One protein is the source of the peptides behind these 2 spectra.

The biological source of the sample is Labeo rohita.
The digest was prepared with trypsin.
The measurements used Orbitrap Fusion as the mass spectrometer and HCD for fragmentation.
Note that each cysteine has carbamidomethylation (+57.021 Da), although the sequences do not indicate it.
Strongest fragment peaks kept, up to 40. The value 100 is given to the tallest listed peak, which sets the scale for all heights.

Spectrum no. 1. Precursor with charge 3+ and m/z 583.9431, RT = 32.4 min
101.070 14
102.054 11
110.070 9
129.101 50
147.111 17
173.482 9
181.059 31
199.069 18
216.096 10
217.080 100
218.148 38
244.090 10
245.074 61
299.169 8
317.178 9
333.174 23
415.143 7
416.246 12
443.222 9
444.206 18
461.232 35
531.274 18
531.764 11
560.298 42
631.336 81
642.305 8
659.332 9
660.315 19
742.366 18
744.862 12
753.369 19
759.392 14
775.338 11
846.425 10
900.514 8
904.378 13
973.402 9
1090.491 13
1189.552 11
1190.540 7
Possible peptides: {"DESTKVDESQAVQDAK": "99%"}
Fragment ions:
101.070 14 imm(Q)
102.054 11 imm(E)
110.070 9 n/a
129.101 50 y1-H2O
147.111 17 y1
173.482 9 n/a
181.059 31 n/a
199.069 18 n/a
216.096 10 int SQ
217.080 100 a2
218.148 38 y2
244.090 10 int QD
245.074 61 b2
299.169 8 int QAV
317.178 9 int STK
333.174 23 y3
415.143 7 b4-H2O
416.246 12 int STKV
443.222 9 y4-H2O
444.206 18 y4-NH3
461.232 35 y4
531.274 18 n/a
531.764 11 n/a
560.298 42 y5
631.336 81 y6
642.305 8 b6-H2O
659.332 9 y12++
660.315 19 b6
742.366 18 y7-NH3
744.862 12 y14-NH3++
753.369 19 y14++
759.392 14 y7
775.338 11 b7
846.425 10 y8
900.514 8 n/a
904.378 13 b8
973.402 9 b9-H2O
1090.491 13 y10
1189.552 11 y11
1190.540 7 n/a

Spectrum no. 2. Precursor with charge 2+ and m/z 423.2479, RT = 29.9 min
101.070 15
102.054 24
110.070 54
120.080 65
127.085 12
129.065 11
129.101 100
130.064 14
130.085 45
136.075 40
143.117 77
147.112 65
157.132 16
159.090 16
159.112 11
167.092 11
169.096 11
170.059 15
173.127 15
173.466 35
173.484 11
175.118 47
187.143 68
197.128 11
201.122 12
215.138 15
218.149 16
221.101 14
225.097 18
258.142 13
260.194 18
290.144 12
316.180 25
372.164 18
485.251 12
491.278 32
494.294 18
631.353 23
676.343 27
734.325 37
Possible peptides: {"TLHSFIK": "98%"}
Fragment ions:
101.070 15 n/a
102.054 24 n/a
110.070 54 imm(H)
120.080 65 imm(F)
127.085 12 n/a
129.065 11 n/a
129.101 100 y1-H2O
130.064 14 n/a
130.085 45 y1-NH3
136.075 40 n/a
143.117 77 n/a
147.112 65 y1
157.132 16 n/a
159.090 16 n/a
159.112 11 n/a
167.092 11 n/a
169.096 11 n/a
170.059 15 n/a
173.127 15 n/a
173.466 35 n/a
173.484 11 n/a
175.118 47 n/a
187.143 68 a2
197.128 11 b2-H2O
201.122 12 n/a
215.138 15 b2
218.149 16 n/a
221.101 14 n/a
225.097 18 n/a
258.142 13 n/a
260.194 18 y2
290.144 12 n/a
316.180 25 y5++
372.164 18 int HSF
485.251 12 int LHSF
491.278 32 n/a
494.294 18 y4
631.353 23 y5
676.343 27 n/a
734.325 37 n/a

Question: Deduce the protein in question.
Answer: Annexin (ROHU_022198, A0A498M537).

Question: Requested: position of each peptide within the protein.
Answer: DESTKVDESQAVQDAK (163-178), TLHSFIK (296-302).

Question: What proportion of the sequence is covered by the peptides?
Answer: 23 out of 321 residues (7%).